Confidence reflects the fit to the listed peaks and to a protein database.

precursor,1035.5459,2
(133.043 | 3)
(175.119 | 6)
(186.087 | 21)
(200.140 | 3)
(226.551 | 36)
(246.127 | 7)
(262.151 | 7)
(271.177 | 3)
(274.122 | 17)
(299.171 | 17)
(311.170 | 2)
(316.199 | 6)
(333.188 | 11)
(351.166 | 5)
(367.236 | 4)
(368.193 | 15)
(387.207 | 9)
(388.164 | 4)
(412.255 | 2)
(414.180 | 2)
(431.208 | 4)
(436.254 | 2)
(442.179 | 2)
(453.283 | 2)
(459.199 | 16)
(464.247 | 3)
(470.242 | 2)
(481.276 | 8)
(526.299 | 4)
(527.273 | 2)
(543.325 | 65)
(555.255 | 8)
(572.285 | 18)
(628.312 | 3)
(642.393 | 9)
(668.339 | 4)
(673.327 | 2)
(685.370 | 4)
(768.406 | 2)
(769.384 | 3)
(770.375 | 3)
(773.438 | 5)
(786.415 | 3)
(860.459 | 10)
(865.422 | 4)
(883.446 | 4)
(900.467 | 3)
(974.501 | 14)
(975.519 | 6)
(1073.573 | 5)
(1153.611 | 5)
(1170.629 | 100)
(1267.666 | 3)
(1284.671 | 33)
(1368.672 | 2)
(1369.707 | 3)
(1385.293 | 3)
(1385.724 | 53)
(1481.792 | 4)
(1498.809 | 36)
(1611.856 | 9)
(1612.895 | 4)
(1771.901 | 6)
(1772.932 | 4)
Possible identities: {"ANIC[Carbamidomethyl]IITNPVNSMVPIASR": "99%"}
Modified residues: carbamidomethylation on C4
Mass error: +0.5 ppm
Matched intensity: 80%
Cleavages seen: 16 of 18
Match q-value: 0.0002
Order taken from the database: A1-N2, P15-I16
Ion assignments:
  133.043 imm(C(cam))
  175.119 y1
  186.087 b2
  246.127 internal-IC[Carbamidomethyl]-CO
  262.151 y2
  271.177 a3
  274.122 internal-IC[Carbamidomethyl]
  299.171 b3
  311.170 internal-NPV
  333.188 y3
  387.207 internal-IC[Carbamidomethyl]I
  388.164 internal-NIC[Carbamidomethyl]
  431.208 a4
  442.179 b4-NH3
  459.199 b4
  526.299 y5-NH3
  543.325 y5
  555.255 b5-NH3
  572.285 b5
  628.312 internal-PVNSMV
  642.393 y6
  668.339 b6-NH3
  685.370 b6
  768.406 b7-H2O
  769.384 b7-NH3
  773.438 y7
  786.415 b7
  860.459 y8
  883.446 b8-NH3
  900.467 b8
  974.501 y9
  1073.573 y10
  1153.611 y11-NH3
  1170.629 y11
  1284.671 y12
  1385.724 y13
  1481.792 y14-NH3
  1498.809 y14
  1771.901 y16

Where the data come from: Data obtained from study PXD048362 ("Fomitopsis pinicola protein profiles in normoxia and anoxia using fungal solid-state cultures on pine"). Derived from Fomitopsis pinicola. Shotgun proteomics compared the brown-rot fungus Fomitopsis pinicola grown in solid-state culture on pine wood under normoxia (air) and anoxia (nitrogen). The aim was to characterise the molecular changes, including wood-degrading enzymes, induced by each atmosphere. Digestion protease: trypsin. Instrument used: Orbitrap Exploris 480.